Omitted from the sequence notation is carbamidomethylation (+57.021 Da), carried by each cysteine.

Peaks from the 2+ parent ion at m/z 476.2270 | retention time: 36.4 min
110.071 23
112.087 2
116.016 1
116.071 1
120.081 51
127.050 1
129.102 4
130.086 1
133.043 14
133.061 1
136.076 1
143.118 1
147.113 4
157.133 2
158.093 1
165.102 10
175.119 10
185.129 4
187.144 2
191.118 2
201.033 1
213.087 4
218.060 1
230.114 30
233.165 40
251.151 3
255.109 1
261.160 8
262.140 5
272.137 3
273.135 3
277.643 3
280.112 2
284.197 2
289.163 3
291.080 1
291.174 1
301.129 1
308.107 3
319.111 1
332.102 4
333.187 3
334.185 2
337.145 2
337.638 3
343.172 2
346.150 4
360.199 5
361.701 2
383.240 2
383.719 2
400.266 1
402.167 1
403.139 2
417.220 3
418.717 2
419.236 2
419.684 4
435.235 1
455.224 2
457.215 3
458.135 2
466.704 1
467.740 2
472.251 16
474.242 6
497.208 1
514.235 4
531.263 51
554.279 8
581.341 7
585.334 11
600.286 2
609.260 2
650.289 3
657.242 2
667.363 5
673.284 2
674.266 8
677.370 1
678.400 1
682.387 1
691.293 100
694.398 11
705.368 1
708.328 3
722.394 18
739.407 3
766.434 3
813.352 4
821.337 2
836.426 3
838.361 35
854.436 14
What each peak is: {"112.09": "immonium R-NH3", "120.08": "immonium F", "133.04": "immonium C(cam)", "158.09": "y1-NH3", "175.12": "y1", "218.06": "internal CG", "233.17": "a2", "261.16": "b2", "272.14": "y2-NH3", "280.11": "internal FC-CO", "289.16": "y2", "308.11": "internal FC", "332.10": "internal CGN", "337.64": "y6-NH3++", "343.17": "y3-NH3", "346.15": "y6++", "360.20": "y3", "403.14": "internal CGNA", "419.68": "y7++", "457.22": "y4-NH3", "474.24": "y4", "514.24": "y5-NH3", "531.26": "y5", "674.27": "y6-NH3", "691.29": "y6", "821.34": "y7-NH3", "838.36": "y7"}
Leading candidate: IFCGNANR
Chance of being right: 99%
PTMs: only the fixed ones | Chemical formula: C39H62N14O12S | Precursor error: +0.2 ppm | Matched intensity: 58% | Bonds covered: 7 of 7 | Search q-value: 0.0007 | Protein match: Ribose-phosphate pyrophosphokinase (prs, A0A857DGK9) | Organism: Dehalobacter restrictus | Neutral mass: 950.439 Da
Probable co-eluting peptide: LAVIHQNR [z=2] - b2 185.13, b3 284.20, y3 417.22, y4 554.28, y5 667.36, y6 766.43

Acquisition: The sample was obtained from Dehalobacter restrictus. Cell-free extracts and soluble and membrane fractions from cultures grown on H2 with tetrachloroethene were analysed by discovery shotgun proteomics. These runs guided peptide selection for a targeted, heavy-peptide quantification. Protease used: trypsin. These are HCD spectra acquired on Orbitrap Exploris 480.